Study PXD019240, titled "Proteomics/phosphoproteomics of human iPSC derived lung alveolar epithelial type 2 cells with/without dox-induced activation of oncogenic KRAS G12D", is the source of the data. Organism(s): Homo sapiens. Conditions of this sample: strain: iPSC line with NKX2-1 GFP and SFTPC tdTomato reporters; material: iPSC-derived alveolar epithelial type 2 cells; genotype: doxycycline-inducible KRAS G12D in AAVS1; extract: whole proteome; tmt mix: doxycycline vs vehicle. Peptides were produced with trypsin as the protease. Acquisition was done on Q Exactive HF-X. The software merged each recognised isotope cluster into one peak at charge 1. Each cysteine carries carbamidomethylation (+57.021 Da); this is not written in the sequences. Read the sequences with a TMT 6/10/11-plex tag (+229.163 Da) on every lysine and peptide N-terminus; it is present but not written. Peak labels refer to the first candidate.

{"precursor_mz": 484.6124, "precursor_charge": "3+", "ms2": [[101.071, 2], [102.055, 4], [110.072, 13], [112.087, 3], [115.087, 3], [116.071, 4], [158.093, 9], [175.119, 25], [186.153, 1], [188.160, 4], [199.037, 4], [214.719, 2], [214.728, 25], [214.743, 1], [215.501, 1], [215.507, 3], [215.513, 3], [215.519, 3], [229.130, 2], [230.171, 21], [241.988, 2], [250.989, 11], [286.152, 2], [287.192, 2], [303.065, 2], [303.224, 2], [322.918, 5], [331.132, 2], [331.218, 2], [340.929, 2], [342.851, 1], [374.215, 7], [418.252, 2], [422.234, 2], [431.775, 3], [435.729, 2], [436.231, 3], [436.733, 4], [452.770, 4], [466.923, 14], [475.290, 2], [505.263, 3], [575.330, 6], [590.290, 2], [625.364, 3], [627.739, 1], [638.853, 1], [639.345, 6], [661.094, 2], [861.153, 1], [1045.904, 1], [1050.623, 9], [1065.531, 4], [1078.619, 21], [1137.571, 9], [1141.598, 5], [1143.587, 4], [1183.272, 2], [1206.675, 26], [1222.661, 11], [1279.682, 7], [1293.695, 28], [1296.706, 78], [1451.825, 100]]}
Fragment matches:
  175.12 y1
  374.22 y4
  590.29 y6
  331.22 b1
  418.25 b2
  431.78 b4(2+)
  475.29 b5(2+)
  1078.62 b6
  575.33 b7(2+)
  1206.68 b8
  158.09 y1-NH3
  229.13 y2-NH3
  286.15 y3-NH3
  303.22 a1
  1050.62 a6
  1451.83 precursor
  102.06 Imm-E
  112.09 Imm-R-NH3
  230.17 intact tag
Match: TSSKSEAGAR - 99%
PTMs: only the fixed ones | Intensity explained: 46% | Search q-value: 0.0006 | Protein: 7SK snRNA methylphosphate capping enzyme (MEPCE, Q7L2J0) | Position in protein: 368-377 | Residues the ladder does not order: S3-K4